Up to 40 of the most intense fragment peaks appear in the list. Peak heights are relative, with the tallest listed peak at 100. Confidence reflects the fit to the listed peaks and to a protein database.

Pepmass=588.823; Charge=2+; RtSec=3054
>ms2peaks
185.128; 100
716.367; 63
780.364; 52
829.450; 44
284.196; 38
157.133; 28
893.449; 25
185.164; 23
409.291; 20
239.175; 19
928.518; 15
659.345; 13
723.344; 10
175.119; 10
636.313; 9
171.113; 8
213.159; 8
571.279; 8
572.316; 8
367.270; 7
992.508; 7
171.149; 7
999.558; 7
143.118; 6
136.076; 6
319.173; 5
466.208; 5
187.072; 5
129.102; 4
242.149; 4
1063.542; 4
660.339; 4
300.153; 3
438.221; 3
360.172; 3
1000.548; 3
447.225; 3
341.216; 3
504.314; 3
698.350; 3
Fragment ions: int(AV-CO) = 143.118; a2 = 157.133; int(AV) = 171.113; y1 = 175.119; b2 = 185.128; int(VL-CO) = 185.164; int(VL) = 213.159; b3 = 284.196; y3 = 319.173; int(AVLG) = 341.216; y9-H2O(2+) = 438.221; y9(2+) = 447.225; y4 = 466.208; y6-CH4SO = 572.316; y6 = 636.313; y7-CH4SO = 659.345; y8-CH4SO = 716.367; y7 = 723.344; y8 = 780.364; y9-CH4SO = 829.450; y9 = 893.449; y10-CH4SO = 928.518; y10 = 992.508; y11-CH4SO = 999.558
Hits: {"IAVLGSGIM(+15.99)GSR": "high"}
PTMs: oxidation on M9; Molecular formula: C49H89N15O16S; Monoisotopic mass: 1175.6332 Da; Explained intensity: 83%; Bonds covered: 8 of 11; From protein: 3-hydroxyacyl-CoA dehydrogenase (GCM10007049_11080, A0A918PRJ7); Order not fixed by the main ion series: I1-A2, G7-I8, G10-S11

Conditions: Proteins were proteolysed with trypsin.